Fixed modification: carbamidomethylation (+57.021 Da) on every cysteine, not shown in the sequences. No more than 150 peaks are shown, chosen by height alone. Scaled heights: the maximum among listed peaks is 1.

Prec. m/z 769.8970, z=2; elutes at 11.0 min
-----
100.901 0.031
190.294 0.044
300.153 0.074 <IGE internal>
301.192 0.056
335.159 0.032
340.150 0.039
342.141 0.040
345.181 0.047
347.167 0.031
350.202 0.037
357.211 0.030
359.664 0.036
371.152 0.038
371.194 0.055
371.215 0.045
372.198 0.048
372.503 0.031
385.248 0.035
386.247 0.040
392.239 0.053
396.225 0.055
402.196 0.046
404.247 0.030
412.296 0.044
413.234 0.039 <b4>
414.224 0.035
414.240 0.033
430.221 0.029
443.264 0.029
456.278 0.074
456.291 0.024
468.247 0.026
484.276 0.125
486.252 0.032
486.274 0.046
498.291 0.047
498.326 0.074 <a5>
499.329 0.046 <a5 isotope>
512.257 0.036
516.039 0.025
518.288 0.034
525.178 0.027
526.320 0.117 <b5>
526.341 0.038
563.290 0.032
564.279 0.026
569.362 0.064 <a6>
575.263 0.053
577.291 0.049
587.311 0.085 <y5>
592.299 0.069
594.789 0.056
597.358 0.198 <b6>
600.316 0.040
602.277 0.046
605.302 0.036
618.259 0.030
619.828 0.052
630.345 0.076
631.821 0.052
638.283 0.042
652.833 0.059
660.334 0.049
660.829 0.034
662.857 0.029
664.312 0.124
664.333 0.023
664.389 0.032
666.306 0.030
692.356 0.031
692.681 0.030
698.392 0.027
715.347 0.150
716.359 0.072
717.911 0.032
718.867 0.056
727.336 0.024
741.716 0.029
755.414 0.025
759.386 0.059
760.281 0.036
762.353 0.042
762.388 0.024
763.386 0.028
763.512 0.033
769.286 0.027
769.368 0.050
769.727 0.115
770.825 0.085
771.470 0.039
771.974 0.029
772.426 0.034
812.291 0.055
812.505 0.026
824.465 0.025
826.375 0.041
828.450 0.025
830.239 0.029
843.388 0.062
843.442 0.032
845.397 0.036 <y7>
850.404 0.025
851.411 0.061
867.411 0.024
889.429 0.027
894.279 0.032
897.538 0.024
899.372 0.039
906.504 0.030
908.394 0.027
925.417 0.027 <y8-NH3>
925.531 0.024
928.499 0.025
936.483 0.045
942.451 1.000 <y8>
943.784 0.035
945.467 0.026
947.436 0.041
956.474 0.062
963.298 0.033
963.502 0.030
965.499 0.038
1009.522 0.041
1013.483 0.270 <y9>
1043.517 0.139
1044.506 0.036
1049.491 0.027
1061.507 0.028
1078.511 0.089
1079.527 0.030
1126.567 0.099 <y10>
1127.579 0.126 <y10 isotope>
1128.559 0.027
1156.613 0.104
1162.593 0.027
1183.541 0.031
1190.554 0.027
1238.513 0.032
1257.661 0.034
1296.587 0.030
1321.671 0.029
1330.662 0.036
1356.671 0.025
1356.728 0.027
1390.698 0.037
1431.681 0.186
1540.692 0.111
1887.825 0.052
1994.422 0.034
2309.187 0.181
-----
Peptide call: LIGELAPEEPSLDR
Match probability: 60%
Runners-up: nothing close
Measured neutral mass: 1537.779 Da

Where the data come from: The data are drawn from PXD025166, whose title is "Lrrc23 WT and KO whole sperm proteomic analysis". The sample under study is from Mus musculus. The study asks how loss of LRRC23, a protein needed to stabilise the sperm axoneme, changes the sperm proteome. Whole sperm from Lrrc23 wild-type and knockout mice were compared by label-free proteomics, one run per genotype. Experimental condition: material: sperm; genotype: Lrrc23 knockout; extract: urea lysate, trypsin digest. Protein cleavage by trypsin. Tandem mass spectra were obtained on timsTOF Pro.